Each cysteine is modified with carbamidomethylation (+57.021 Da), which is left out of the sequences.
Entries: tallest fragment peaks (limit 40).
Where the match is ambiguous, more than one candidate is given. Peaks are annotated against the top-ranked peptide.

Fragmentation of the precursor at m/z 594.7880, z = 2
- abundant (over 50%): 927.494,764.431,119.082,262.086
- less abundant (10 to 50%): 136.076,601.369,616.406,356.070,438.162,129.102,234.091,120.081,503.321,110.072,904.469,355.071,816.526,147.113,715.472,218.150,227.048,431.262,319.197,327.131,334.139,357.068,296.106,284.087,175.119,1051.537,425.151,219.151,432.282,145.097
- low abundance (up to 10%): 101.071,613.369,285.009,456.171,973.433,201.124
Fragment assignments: y1-H2O (129.10), imm(Y) (136.08), y1 (147.11), y2-NH3 (201.12), y2 (218.15), a2 (234.09), b2 (262.09), b3 (425.15), y4 (431.26), y6 (601.37), y7 (764.43), y8 (927.49)
Suggested sequence: TCYYGINVAK
Est. probability: 0.99
Error: -2.6 ppm
Bond coverage: 6 of 9
Observed mass: 1187.561 Da

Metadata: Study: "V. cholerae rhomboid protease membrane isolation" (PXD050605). The biological source of the sample is Vibrio cholerae O1 biovar El Tor str. N16961. Experimental condition: strain: N16961; material: membrane fraction; fraction: gel band 10. The enzyme used for digestion was trypsin. Instrument used: Orbitrap Fusion Lumos.